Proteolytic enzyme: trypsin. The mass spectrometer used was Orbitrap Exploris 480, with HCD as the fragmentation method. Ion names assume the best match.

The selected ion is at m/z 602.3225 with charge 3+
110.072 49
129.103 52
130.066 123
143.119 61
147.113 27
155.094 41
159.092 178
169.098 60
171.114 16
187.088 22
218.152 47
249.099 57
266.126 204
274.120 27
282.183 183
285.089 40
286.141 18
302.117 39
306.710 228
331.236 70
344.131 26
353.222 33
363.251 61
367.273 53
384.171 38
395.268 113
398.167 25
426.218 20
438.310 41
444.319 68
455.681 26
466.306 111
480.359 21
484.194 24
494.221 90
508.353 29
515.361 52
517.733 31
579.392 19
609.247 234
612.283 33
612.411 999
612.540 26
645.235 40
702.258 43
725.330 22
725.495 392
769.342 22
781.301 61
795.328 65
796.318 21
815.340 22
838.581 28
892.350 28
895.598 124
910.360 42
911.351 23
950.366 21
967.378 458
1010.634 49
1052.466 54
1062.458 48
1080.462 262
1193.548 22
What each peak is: 110.072 imm. H; 129.103 y1-H2O; 143.119 int(GI-CO); 147.113 y1; 159.092 imm. W; 169.098 int(PA); 171.114 int(GI); 218.152 y2; 249.099 b2-NH3; 266.126 b2; 274.120 int(DW-CO); 282.183 int(IPA); 286.141 int(DGI); 302.117 int(DW); 306.710 y6++; 331.236 y3; 344.131 int(PMD); 363.251 y7++; 395.268 int(IIPA); 398.167 b6++; 444.319 y4; 455.681 b7++; 466.306 int(PALLA); 484.194 b8++; 494.221 b4; 515.361 y5; 609.247 b5; 612.411 y6; 645.235 int(PMDWD); 702.258 int(PMDWDG); 725.495 y7; 795.328 b6; 838.581 y8; 892.350 b7-H2O; 895.598 y9; 910.360 b7; 967.378 b8; 1010.634 y10; 1052.466 a9; 1062.458 b9-H2O; 1080.462 b9; 1193.548 b10
Rank 1: HQPMDWDGIIPALLAK (confidence 0.99)
Modifications: none
Backbone bonds with an ion: 13 of 15
Source protein: Amino acid ABC transporter substrate-binding protein (C3Y92_06655, A0A4P6HIF3)